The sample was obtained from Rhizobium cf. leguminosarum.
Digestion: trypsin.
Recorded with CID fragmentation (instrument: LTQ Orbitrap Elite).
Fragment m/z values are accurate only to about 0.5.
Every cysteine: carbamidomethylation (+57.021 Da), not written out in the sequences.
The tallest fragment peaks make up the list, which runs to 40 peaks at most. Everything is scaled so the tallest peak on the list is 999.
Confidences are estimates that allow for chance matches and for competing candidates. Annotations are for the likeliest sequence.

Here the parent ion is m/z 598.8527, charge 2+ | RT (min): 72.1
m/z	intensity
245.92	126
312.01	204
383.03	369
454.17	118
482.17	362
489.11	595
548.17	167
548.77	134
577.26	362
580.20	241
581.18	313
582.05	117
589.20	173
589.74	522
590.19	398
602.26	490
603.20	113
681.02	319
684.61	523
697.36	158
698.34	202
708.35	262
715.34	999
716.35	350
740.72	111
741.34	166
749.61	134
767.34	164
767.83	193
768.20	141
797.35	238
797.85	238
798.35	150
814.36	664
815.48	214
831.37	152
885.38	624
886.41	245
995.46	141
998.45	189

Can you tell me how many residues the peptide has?
11 amino acid residues.

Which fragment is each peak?
y2 = 245.92, y4 = 489.11, y5 = 602.26, y6 = 715.34, y7 = 814.36, y8 = 885.38, y9 = 998.45, y10^2 = 548.17, b3 = 312.01, b4 = 383.03, b5 = 482.17, b7 = 708.35, y6-H2O = 697.36, y6-NH3 = 698.34, y7-NH3 = 797.35, b6-H2O = 577.26, a5 = 454.17, precursor-H2O^2 = 589.74, y5+i = 603.20, y6+i = 716.35, y7+i = 815.48, y8+i = 886.41

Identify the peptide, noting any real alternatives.
TPIAVLLNEAR, 0.99

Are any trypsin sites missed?
No, none.

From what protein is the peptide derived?
histidine kinase (A4A59_29530, A0A154IBM0, Rhizobium leguminosarum), residues 259 to 269; the same sequence is also encoded elsewhere (other genes: 11).